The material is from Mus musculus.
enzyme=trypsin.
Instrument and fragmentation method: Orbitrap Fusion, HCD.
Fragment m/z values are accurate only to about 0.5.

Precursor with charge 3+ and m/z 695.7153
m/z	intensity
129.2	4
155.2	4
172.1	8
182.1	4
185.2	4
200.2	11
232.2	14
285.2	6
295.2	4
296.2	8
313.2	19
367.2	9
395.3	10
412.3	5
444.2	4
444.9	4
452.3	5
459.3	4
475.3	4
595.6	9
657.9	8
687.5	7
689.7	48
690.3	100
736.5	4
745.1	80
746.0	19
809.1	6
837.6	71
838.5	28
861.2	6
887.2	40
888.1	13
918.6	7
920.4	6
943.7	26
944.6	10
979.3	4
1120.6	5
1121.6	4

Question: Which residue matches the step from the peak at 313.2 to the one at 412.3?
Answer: The residue matching the gap of 99.1 is valine (V), residue mass 99.1.

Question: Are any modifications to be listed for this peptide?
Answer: No reportable modification.

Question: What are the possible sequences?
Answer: QALVGQPASLTVTTKDKDGR (near certain)

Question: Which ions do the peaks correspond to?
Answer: {"232.2": "y2 +GR", "475.3": "y4 +KD", "920.4": "y8", "1120.6": "y10 +TV", "745.1": "y14^2+", "809.1": "y15^2+ +Q", "837.6": "y16^2+ +G", "887.2": "y17^2+ +V", "943.7": "y18^2+ +L", "979.3": "y19^2+ +A", "200.2": "b2 +QA", "313.2": "b3 +L", "412.3": "b4 +V", "687.5": "y13-H2O^2+", "182.1": "b2-H2O", "295.2": "b3-H2O", "395.3": "b4-NH3", "452.3": "b5-NH3", "861.2": "b17-H2O^2+", "918.6": "b18-H2O^2+", "172.1": "a2", "285.2": "a3", "689.7": "precursor-H2O^3+", "1121.6": "y10 M+1"}

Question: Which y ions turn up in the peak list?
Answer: y2, y4, y8, y10, y14, y15, y16, y17, y18 and y19.

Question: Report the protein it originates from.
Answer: Tripartite motif-containing protein 3 (Trim3, Q9R1R2), residues 334 to 353.

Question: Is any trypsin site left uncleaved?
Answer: The missed-cleavage count is 2, with no cut after K15 and K17.